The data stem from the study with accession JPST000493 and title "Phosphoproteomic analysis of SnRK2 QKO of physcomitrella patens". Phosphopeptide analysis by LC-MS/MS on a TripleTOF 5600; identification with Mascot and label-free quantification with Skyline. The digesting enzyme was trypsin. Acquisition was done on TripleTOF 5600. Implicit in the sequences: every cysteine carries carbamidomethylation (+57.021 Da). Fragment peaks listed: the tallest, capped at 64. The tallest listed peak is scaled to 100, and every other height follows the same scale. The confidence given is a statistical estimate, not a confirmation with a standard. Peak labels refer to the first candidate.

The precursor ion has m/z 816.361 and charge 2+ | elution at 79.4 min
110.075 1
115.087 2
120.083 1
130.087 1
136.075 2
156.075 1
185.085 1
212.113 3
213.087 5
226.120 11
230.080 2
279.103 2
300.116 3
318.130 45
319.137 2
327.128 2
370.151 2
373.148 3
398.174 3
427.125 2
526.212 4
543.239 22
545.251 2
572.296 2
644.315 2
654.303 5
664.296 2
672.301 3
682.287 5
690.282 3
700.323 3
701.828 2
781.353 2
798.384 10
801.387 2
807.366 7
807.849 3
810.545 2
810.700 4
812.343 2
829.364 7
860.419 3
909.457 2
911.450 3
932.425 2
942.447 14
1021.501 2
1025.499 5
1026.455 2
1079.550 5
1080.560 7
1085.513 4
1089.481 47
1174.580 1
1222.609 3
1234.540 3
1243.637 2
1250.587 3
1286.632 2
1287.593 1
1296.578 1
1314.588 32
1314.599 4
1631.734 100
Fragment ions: [(120.083, "F immonium"), (213.087, "internal-PD"), (226.120, "internal-PQ"), (230.080, "b2"), (300.116, "y3-H2O"), (318.130, "y3"), (327.128, "b3"), (398.174, "b4"), (526.212, "y5-NH3"), (543.239, "y5"), (545.251, "b9^2"), (654.303, "a6"), (664.296, "b6-H2O"), (682.287, "b6"), (690.282, "y6"), (701.828, "y12^2"), (807.366, "prec-H2O^2"), (807.849, "prec-NH3^2"), (812.343, "b7-NH3"), (829.364, "b7"), (932.425, "y8-H2O"), (942.447, "b8"), (1089.481, "b9"), (1234.540, "y10"), (1287.593, "y11-H2O"), (1296.578, "b11-H2O"), (1314.599, "b11")]
Interpretation: DNPAFHFLM(ox)PQPDS (99%)
Mods: oxidation on M9
Elemental formula: C73H102N18O23S
Calculated monoisotopic mass: 1630.7086 Da
Intensity explained: 48%
Bonds covered: 8 of 13
Measured neutral mass: 1630.707 Da
Residues whose order the peaks leave open: D1-N2, F5-H6, P10-Q11, P12-S14